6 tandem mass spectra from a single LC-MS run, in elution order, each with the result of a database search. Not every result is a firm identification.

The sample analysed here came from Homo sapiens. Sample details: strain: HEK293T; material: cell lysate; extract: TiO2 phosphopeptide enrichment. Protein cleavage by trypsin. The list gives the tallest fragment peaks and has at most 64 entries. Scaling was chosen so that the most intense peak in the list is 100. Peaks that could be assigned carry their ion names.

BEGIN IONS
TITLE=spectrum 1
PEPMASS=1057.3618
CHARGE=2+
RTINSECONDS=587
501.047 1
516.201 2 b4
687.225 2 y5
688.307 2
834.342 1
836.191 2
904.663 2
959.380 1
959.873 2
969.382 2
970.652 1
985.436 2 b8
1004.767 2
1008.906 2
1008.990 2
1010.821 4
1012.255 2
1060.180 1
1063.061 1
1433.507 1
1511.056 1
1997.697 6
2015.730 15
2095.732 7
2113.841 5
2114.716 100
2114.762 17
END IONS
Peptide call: DREDSPERC[Carbamidomethyl]S[Phospho]DS[Phospho]DEEK
Reliability: 40%
Runners-up: DREDS[Phospho]PERC[Carbamidomethyl]SDS[Phospho]DEEK (20%); another sequence or form (40%)
The fragments leave the site open.

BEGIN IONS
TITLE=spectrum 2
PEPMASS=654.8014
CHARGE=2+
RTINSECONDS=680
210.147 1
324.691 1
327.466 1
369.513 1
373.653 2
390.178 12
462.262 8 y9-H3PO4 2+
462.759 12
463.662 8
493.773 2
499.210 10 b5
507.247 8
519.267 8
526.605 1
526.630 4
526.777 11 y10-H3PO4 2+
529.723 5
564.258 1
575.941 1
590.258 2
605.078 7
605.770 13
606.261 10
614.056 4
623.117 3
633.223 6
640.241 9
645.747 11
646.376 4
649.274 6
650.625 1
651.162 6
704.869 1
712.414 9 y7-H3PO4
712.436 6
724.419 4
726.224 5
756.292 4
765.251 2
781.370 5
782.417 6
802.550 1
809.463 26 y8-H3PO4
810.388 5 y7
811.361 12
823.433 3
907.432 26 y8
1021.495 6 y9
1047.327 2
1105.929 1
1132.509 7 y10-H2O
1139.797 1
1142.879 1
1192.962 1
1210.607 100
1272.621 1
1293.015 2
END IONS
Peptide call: SAENPPSGS[Phospho]VRK
Reliability: 50%
Runners-up: SAENPPS[Phospho]GSVRK (40%)
The fragments leave the site open.
Species: Homo sapiens

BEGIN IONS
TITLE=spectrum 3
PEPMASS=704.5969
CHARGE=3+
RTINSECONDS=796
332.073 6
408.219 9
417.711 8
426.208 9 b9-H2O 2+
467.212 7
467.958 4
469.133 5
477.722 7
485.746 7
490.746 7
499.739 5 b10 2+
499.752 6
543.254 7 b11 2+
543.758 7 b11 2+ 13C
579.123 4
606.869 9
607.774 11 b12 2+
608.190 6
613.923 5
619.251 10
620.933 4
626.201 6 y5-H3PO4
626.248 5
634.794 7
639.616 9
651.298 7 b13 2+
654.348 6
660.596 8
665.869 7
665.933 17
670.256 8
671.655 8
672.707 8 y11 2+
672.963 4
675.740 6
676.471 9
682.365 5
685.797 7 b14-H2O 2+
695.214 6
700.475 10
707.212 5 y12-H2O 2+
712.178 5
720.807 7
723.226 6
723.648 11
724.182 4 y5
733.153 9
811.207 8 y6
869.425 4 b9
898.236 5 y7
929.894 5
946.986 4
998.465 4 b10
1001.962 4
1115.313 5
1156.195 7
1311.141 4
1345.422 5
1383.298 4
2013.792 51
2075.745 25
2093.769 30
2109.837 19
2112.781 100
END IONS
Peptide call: RGGHSSVSTESESSS[Phospho]FHS[Phospho]S
Reliability: 55%
Runners-up: RGGHSSVSTESESS[Phospho]SFHS[Phospho]S (20%); RGGHSSVSTESESS[Phospho]S[Phospho]FHSS (5%); another sequence or form (20%)
The fragments leave the site open.
Species: Homo sapiens

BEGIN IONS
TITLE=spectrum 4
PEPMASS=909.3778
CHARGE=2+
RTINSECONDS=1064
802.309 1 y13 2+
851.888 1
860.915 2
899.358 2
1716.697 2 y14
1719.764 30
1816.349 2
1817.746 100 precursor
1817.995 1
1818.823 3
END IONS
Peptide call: TLSTS[Phospho]DDVEDRENEK
Reliability: 25%
Runners-up: TLS[Phospho]TSDDVEDRENEK (20%); TLST[Phospho]SDDVEDRENEK (10%); another sequence or form (45%)
The fragments leave the site open.

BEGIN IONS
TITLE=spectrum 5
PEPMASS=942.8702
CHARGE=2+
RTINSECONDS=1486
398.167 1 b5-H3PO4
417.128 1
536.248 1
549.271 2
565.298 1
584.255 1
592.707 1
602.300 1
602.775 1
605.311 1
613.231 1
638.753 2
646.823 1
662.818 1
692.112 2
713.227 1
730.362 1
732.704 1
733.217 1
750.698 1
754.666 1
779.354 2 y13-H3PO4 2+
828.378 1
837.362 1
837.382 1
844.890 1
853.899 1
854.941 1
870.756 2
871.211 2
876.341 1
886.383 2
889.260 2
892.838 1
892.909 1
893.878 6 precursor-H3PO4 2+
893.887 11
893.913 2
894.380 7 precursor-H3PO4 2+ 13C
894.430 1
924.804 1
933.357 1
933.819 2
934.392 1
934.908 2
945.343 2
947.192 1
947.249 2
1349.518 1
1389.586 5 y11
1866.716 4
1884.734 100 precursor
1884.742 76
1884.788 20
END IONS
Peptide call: GGDVS[Phospho]PSPYSSSS[Phospho]WRR
Reliability: 10%
Runners-up: GGDVS[Phospho]PSPYSSS[Phospho]SWRR (10%); GGDVS[Phospho]PSPY[Phospho]SSSSWRR (10%); GGDVS[Phospho]PSPYSS[Phospho]SSWRR (10%); another sequence or form (60%)
The fragments leave the site open.

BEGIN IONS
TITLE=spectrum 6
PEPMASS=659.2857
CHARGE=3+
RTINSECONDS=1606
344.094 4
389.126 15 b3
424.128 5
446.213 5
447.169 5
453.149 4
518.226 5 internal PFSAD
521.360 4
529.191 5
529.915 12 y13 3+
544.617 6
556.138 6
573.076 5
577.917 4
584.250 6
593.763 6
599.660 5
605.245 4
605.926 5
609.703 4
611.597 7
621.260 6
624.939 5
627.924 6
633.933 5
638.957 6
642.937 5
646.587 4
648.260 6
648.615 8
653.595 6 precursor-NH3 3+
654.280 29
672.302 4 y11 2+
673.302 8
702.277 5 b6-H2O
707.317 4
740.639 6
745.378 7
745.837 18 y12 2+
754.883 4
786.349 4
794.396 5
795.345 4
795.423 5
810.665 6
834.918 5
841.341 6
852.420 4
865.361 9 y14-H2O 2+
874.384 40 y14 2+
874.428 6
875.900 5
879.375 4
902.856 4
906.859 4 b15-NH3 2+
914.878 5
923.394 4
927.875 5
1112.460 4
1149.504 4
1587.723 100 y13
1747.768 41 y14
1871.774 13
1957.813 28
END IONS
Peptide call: NNC[Carbamidomethyl]PFSADENY[Phospho]RPLAK
Reliability: 80%
Runners-up: NNC[Carbamidomethyl]PFS[Phospho]ADENYRPLAK (10%)
The fragments leave the site open.
Species: Homo sapiens